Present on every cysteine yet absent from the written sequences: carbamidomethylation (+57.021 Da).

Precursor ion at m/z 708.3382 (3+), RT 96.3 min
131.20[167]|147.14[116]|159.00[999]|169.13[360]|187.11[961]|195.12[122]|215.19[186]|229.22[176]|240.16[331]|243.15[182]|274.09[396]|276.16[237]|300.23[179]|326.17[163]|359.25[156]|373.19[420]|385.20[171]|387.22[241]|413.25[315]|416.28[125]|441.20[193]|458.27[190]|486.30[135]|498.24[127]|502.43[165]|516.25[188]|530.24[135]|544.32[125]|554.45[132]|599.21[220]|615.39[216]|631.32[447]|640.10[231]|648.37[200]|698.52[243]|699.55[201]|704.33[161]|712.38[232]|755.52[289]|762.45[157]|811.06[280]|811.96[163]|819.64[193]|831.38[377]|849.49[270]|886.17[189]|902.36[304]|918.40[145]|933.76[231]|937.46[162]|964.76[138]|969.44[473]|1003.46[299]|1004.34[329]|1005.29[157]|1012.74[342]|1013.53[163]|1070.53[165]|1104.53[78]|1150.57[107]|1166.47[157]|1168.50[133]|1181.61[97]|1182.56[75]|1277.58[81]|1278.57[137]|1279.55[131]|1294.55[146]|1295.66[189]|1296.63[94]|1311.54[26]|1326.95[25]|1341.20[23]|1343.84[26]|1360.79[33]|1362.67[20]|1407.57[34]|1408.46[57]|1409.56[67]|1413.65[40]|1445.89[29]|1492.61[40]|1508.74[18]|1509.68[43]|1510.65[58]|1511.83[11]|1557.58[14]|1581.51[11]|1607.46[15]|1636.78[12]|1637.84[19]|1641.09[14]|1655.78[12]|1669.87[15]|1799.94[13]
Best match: VSADLETIQM[+31.9898]TASLAM[+15.9949]HEK
Assignment confidence: 90%
PTMs: dioxidation on M10 and oxidation on M16
Formula: C87H147N23O34S2
Calculated mass: 2121.9922 Da
Precursor error: +0.3 ppm
Matched intensity: 48%
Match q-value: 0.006
Protein's organism: Danio rerio
Stretches of unproven order: S13-L14, A15-M16
Explained peaks:
- 147.14: y1
- 159.00: a2
- 169.13: b2-H2O
- 187.11: b2
- 240.16: b3-H2O
- 276.16: y2
- 373.19: b4
- 413.25: y3
- 416.28: y7(2+)
- 458.27: a5
- 486.30: b5
- 502.43: y9(2+)
- 615.39: b6
- 631.32: y5
- 704.33: y12(2+)
- 819.64: y14(2+)
- 831.38: y7
- 902.36: y8
- 933.76: y16(2+)
- 969.44: y17(2+)
- 1003.46: y9
- 1012.74: y18(2+)
- 1166.47: y10
- 1277.58: y11-NH3
- 1294.55: y11
- 1362.67: b13-NH3
- 1407.57: y12
- 1492.61: b14
- 1508.74: y13
- 1637.84: y14

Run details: Sample organism: Danio rerio. Experimental condition: material: extracellular vesicles. The sample was digested using trypsin. Instrument = LTQ Orbitrap; fragmentation = HCD. MS2 resolution: low (0.5 m/z tolerance).